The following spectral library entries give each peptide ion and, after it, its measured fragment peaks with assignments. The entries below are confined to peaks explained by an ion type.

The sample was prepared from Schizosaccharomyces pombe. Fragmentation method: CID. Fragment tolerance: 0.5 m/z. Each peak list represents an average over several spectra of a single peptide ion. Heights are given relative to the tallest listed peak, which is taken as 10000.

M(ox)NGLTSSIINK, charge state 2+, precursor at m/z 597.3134
261.20 ... 1428 "y2"
262.10 ... 1321 "b2"
301.20 ... 415 "b3-H2O"
319.20 ... 1299 "b3"
374.30 ... 1583 "y3"
404.20 ... 931 "a4"
432.20 ... 1372 "b4"
487.40 ... 649 "y4"
516.30 ... 741 "b5-NH3"
533.20 ... 723 "b5"
574.40 ... 1242 "y5"
575.50 ... 593 "y5 M+1"
588.70 ... 10000 "precursor-H2O²⁺"
661.40 ... 3367 "y6"
662.50 ... 871 "y6 M+1"
762.40 ... 7817 "y7"
763.50 ... 2119 "y7 M+1"
802.40 ... 394 "b8-H2O"
875.40 ... 1289 "y8"
876.60 ... 595 "y8 M+1"
932.50 ... 2041 "y9"
1047.60 ... 514 "b10"
Match confidence: very strong

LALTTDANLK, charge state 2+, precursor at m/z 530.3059
185.10 ... 1192 "b2"
381.30 ... 505 "b4-H2O"
399.30 ... 1033 "b4"
438.30 ... 2343 "y8²⁺"
445.30 ... 855 "y4"
482.30 ... 784 "b5-H2O"
521.50 ... 10000 "precursor-H2O²⁺"
560.40 ... 962 "y5"
661.40 ... 2935 "y6"
662.40 ... 856 "y6 M+1"
762.50 ... 5005 "y7"
857.50 ... 548 "y8-H2O"
875.50 ... 4968 "y8"
876.50 ... 687 "y8 M+1"
Match confidence: very strong

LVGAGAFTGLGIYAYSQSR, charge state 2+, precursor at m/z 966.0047
469.50 ... 1058 "b6"
477.30 ... 3010 "y4"
640.30 ... 3723 "y5"
699.50 ... 1708 "b8-H2O"
711.30 ... 2871 "y6"
869.50 ... 2859 "b10-H2O"
874.40 ... 7036 "y7"
875.60 ... 2920 "y7 M+1"
887.50 ... 1362 "b10"
987.60 ... 1823 "y8"
1039.60 ... 3301 "b12-H2O"
1044.50 ... 10000 "y9"
1045.30 ... 3015 "y9 M+1"
1057.50 ... 1798 "b12"
1214.70 ... 4988 "y11"
1215.80 ... 1260 "y11 M+1"
1220.80 ... 2095 "b13"
1315.60 ... 4207 "y12"
1454.70 ... 2017 "b15"
1462.70 ... 3469 "y13"
Match confidence: very strong

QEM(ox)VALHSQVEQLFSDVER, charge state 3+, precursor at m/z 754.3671
403.40 ... 4282 "y3"
518.40 ... 3940 "y4"
558.30 ... 2489 "b5-NH3"
605.50 ... 10000 "y5"
606.40 ... 2620 "y5 M+1"
626.10 ... 5303 "b11-H2O²⁺"
671.40 ... 1752 "b6-NH3"
698.90 ... 3122 "b12²⁺"
719.10 ... 3665 "y12²⁺"
829.00 ... 2216 "b14²⁺"
844.20 ... 1817 "y14²⁺"
865.50 ... 6440 "y7"
866.60 ... 1892 "y7 M+1"
872.80 ... 1549 "b15²⁺"
879.70 ... 2069 "y15²⁺"
929.30 ... 2541 "y16²⁺"
979.80 ... 1929 "b17²⁺"
993.60 ... 4177 "y8"
1002.90 ... 3513 "y17²⁺"
1044.20 ... 2353 "b18²⁺"
1122.60 ... 5812 "y9"
1123.60 ... 2226 "y9 M+1"
Match confidence: very strong

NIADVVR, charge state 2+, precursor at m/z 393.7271
200.10 ... 2910 "a2"
228.10 ... 2391 "b2"
274.20 ... 251 "y2"
299.20 ... 327 "b3"
373.40 ... 291 "y3"
385.00 ... 870 "precursor-H2O²⁺"
488.30 ... 717 "y4"
559.30 ... 10000 "y5"
560.40 ... 147 "y5 M+1"
Match confidence: very strong